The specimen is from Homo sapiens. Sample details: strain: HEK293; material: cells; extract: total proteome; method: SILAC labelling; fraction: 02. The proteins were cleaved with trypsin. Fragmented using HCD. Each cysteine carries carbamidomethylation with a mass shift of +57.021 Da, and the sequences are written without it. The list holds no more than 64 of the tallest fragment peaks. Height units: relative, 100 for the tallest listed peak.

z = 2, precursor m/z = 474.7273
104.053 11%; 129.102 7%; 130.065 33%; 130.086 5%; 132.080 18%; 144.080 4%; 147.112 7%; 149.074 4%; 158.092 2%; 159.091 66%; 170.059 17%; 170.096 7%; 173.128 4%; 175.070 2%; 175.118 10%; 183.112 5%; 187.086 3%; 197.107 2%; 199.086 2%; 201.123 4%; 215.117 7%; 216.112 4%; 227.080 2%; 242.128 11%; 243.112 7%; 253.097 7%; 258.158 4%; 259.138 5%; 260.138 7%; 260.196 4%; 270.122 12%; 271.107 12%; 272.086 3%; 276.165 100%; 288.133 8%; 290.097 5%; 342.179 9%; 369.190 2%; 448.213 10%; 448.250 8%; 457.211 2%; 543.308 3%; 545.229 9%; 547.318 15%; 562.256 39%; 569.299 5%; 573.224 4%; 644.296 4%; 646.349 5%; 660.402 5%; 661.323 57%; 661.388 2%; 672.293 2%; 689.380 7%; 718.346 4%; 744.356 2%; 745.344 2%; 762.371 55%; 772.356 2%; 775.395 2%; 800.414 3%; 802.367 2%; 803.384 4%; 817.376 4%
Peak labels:
175.118,y1
276.165,y2
448.213,y4
562.256,y5
661.323,y6
762.371,y7
288.133,b2
158.092,y1-NH3
258.158,y2-H2O
259.138,y2-NH3
545.229,y5-NH3
644.296,y6-NH3
744.356,y7-H2O
745.344,y7-NH3
270.122,b2-H2O
369.190,b3-H2O
260.138,a2
173.128,internal TV-CO
183.112,internal TV-H2O
201.123,internal TV
159.091,imm. W
Best hit: WTVNGDTR, 0.99
Chemical formula: C40H61N13O14; Error: -6.4 ppm; Explained intensity: 60%; Backbone bonds with an ion: 6 of 7; Protein: Histone-lysine N-methyltransferase NSD2 (NSD2, O96028); Location: 1153-1160; Order not shown by the fragments: G5-D6
Probable co-eluting peptide: SSDIVSSVR [z=2] - b2 175.070, b3 290.097, y4 448.250, y5 547.318, y6 660.402